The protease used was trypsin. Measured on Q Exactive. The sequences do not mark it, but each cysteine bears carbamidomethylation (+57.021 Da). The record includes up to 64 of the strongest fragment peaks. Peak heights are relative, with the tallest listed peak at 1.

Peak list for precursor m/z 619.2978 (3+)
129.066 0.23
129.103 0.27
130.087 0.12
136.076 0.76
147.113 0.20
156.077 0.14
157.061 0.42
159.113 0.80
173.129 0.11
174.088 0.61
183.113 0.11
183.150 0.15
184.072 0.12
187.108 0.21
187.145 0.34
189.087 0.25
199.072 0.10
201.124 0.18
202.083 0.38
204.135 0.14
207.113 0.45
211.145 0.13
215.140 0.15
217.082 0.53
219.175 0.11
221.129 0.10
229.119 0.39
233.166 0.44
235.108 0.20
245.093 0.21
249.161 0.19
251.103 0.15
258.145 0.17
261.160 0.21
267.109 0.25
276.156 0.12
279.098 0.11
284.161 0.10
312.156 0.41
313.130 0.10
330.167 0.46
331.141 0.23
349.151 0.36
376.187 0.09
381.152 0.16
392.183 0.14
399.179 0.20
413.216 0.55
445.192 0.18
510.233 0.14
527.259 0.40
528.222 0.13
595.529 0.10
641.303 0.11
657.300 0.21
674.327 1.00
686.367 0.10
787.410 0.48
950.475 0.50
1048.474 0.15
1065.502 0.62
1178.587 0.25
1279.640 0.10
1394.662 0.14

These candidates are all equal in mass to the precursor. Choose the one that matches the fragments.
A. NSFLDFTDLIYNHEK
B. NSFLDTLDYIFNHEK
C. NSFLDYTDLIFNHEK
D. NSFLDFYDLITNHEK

Candidate B. Matched b and y ions: 9 for A, 14 for B, 11 for C and 9 for D.

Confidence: almost certain
Peak assignments:
129.103	y1-H2O
130.087	y1-NH3
136.076	imm. Y
147.113	y1
174.088	a2
184.072	b2-H2O
187.145	int. TL-CO
189.087	int. DT-CO
199.072	int. DT-H2O
201.124	int. LD-CO
202.083	b2
207.113	y3²⁺
215.140	int. TL
217.082	int. DT
229.119	int. LD
233.166	int. FL-CO
235.108	int. SF
251.103	int. DY-CO
258.145	y2-H2O
261.160	int. FL
267.109	int. HE
276.156	y2
279.098	int. DY
312.156	int. LDT-H2O
330.167	int. LDT
331.141	b3-H2O
349.151	b3
376.187	int. FLD
381.152	int. NHE
392.183	int. LDY
399.179	int. FNH
413.216	y3
445.192	int. DTLD
510.233	y4-NH3
527.259	y4
528.222	int. FNHE
657.300	y5-NH3
674.327	y5
787.410	y6
950.475	y7
1048.474	y8-NH3
1065.502	y8
1178.587	y9
1279.640	y10
1394.662	y11